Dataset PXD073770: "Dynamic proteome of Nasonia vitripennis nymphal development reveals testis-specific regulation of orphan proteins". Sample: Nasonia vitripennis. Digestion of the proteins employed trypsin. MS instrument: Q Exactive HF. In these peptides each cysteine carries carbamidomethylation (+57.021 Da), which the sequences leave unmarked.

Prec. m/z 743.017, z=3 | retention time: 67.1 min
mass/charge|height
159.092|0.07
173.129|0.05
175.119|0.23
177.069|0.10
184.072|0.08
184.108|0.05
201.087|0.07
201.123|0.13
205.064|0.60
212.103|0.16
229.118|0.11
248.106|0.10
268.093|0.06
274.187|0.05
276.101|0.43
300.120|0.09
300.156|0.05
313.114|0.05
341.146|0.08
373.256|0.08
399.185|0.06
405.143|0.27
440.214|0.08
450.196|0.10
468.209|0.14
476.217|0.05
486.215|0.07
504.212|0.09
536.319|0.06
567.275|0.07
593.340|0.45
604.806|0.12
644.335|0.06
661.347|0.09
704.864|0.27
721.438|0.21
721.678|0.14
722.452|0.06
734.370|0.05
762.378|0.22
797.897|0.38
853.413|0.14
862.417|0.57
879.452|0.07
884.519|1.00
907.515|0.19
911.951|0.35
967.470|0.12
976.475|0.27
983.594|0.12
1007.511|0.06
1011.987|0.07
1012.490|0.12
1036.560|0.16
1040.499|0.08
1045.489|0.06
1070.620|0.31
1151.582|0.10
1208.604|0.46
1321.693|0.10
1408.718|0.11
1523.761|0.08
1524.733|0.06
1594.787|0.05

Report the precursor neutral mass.
Multiplying (m/z − 1.00728) by 3 gives a neutral mass of 2226.029 Da.

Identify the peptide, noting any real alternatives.
M(ox)GAEVEADSLGDEWKGYVVR
Confidence: 0.99

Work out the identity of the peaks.
205.064 -> b2 | 862.417 -> y15++ | 1208.604 -> y10 | 593.340 -> y5 | 276.101 -> b3 | 797.897 -> y14++ | 911.951 -> y16++ | 704.864 -> y12++ | 405.143 -> b4 | 976.475 -> y17++ | 175.119 -> y1 | 762.378 -> y13++ | 721.438 -> y6 | 907.515 -> y7 | 1036.560 -> y8 | 212.103 -> b3-CH4SO | 853.413 -> y15-H2O++ | 721.678 -> p-CH4SO+++ | 201.123 -> internal-SL | 967.470 -> y17-H2O++ | 604.806 -> y10++ | 1012.490 -> y18++ isotope | 1408.718 -> y12 | 229.118 -> internal-EV | 177.069 -> a2 | 248.106 -> a3 | 1321.693 -> y11 | 1151.582 -> y9 | 661.347 -> y11++ | 504.212 -> b5 | 341.146 -> b4-CH4SO | 440.214 -> b5-CH4SO | 1040.499 -> y19++ | 373.256 -> y3 | 1523.761 -> y13 | 159.092 -> W immonium | 201.087 -> internal-AE | 1011.987 -> y18++ | 536.319 -> y4 | 300.156 -> internal-AEV | 476.217 -> a5 | 274.187 -> y2 | 1594.787 -> y14 | 173.129 -> internal-SL-CO

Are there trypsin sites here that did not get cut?
Total missed: 1 (after K15).

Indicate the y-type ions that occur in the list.
y1, y2, y3, y4, y5, y6, y7, y8, y9, y10, y11, y12, y13, y14, y15, y16, y17, y18 and y19.